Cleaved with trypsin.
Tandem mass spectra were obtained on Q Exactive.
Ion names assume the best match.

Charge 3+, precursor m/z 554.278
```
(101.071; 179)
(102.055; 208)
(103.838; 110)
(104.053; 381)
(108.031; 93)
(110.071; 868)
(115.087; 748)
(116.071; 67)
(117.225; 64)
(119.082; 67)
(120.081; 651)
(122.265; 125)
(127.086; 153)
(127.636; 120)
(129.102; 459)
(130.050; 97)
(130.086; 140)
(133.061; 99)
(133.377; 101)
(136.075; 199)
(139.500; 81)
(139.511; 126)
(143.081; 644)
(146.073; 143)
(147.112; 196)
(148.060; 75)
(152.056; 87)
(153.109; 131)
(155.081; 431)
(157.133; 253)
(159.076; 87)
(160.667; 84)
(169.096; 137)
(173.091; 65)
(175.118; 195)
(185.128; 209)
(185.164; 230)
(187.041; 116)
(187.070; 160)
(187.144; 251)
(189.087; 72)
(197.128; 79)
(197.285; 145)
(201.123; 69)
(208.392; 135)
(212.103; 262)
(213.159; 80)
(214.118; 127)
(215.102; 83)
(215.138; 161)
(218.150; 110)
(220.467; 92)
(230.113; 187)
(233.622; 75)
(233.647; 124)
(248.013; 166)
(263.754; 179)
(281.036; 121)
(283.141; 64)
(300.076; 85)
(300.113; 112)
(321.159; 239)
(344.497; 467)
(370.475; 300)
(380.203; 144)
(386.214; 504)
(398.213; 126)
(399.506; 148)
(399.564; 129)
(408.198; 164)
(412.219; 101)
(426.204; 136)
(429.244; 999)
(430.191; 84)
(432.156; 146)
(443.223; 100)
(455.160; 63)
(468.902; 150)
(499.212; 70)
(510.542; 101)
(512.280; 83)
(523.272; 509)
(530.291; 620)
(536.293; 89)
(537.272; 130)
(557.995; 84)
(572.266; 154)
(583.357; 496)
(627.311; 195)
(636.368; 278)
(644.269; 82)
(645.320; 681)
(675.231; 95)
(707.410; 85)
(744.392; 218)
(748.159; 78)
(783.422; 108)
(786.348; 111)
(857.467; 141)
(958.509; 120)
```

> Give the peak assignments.
429.244 (y4) | 115.087 (a2) | 645.320 (y6) | 143.081 (b2) | 530.291 (y5) | 129.102 (y1-H2O) | 104.053 (M immonium) | 744.392 (y7) | 102.055 (E immonium) | 147.112 (y1) | 627.311 (y6-H2O) | 101.071 (Q immonium) | 572.266 (b6) | 857.467 (y8) | 130.086 (y1-NH3) | 214.118 (b3) | 958.509 (y9) | 786.348 (b8-H2O) | 218.150 (y2) | 412.219 (y4-NH3) | 443.223 (b5) | 430.191 (ATQE internal) | 512.280 (y5-H2O) | 201.123 (y2-NH3) | 283.141 (PNA internal)

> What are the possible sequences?
#1 AAATQEMTLVDTPNAK	99%

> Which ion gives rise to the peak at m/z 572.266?
The peak at m/z 572.266 is b6: the first 6 residues (AAATQE), charge 1+.

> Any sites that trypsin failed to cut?
None.

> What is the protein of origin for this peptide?
Proline--tRNA ligase (proS, Q8X8W2, Escherichia coli), residues 246 to 261.

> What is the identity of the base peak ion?
That peak, m/z 429.244, is y4: the last 4 residues (PNAK), charge 1+.